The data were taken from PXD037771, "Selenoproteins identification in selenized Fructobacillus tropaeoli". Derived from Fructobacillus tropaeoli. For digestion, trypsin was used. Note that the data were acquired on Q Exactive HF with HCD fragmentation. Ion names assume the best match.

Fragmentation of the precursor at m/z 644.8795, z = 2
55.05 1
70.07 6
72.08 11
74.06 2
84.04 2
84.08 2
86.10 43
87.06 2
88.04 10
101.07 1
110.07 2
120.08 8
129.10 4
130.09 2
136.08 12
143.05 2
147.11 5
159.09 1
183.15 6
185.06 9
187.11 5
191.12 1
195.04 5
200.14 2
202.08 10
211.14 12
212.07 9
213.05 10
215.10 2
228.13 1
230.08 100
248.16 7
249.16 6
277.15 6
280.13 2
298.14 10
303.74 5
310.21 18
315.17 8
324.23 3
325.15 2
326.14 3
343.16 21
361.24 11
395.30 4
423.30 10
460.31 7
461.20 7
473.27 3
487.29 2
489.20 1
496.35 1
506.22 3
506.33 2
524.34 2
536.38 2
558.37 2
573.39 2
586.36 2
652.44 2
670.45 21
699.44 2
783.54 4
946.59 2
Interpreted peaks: b2 at 230.08 | immonium L/I at 86.10 | y6 at 670.45 | b3 at 343.16 | internal PLV at 310.21 | immonium Y at 136.08 | internal LP at 211.14 | y3 at 361.24 | immonium V at 72.08 | a2 at 202.08 | internal LPLV at 423.30 | b2-NH3 at 213.05 | a1 at 88.04 | b2-H2O at 212.07 | a3 at 315.17 | y4 at 460.31 | y2 at 248.16 | internal IY at 277.15 | internal IY-CO at 249.16 | immonium P at 70.07 | internal LP-CO at 183.15 | y1 at 147.11 | y7 at 783.54 | y1-H2O at 129.10 | b3-NH3 at 326.14 | internal LPL at 324.23 | b4 at 506.22 | internal IYLP at 487.29 | internal PLVLT at 524.34 | y1-NH3 at 130.09 | immonium N at 87.06 | immonium T at 74.06 | y5 at 573.39 | immonium K-NH3 at 84.08 | y8 at 946.59 | internal NI-CO at 200.14 | y6-H2O at 652.44 | b3-H2O at 325.15 | b4-NH3 at 489.20 | internal NI at 228.13
Proposed peptides:
1) DNIYLPLVLTK	0.99
Calculated mass: 1287.7438 Da
Share of listed intensity explained: 83%
Neutral mass: 1287.744 Da
Order taken from the database: D1-N2